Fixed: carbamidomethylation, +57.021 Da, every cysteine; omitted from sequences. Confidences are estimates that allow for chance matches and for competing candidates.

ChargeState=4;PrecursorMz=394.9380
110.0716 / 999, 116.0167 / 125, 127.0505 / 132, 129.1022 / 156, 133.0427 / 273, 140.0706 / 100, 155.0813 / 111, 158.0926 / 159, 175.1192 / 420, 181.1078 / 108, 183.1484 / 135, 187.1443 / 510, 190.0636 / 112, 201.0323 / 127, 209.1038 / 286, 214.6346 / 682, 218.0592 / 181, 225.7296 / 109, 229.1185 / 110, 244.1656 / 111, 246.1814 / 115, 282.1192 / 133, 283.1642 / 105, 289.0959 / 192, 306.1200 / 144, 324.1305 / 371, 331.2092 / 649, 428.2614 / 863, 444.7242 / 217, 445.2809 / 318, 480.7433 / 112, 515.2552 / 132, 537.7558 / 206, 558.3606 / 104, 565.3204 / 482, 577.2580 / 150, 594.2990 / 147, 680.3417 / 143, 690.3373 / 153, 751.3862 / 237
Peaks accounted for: 175.1192 (y1), 331.2092 (y3), 428.2614 (y4), 214.6346 (y4²⁺), 565.3204 (y5), 283.1642 (y5²⁺), 680.3417 (y6), 751.3862 (y7), 444.7242 (y8²⁺), 537.7558 (y10²⁺), 594.2990 (y11²⁺), 218.0592 (b2), 289.0959 (b3), 158.0926 (y1-NH3), 133.0427 (a1), 190.0636 (a2), 155.0813 (internal PG), 181.1078 (internal AH-CO), 209.1038 (internal AH), 229.1185 (internal LD), 324.1305 (internal DAH), 110.0716 (imm(H))
Best match: CGATLDAHADHPGVR
P(correct): 99%
Not ruled out: none found
Formula: C64H101N23O22S
Calculated mass: 1575.7212 Da
Precursor error: +1.1 ppm
Intensity explained: 71%
Backbone bonds with an ion: 11 of 14
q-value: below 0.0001
Source protein: Insulinase family protein (OGH68_27900, A0ABY6IIH3)
Position in protein: 89-103
Protein's organism: Streptomyces peucetius
Measured neutral mass: 1575.723 Da
Order not fixed by the main ion series: C1-G2, D6-A7, G13-V14

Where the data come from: Organism(s): Streptomyces peucetius subsp. caesius. Digestion enzyme: trypsin. Mass spectrometer Q Exactive HF, fragmentation HCD.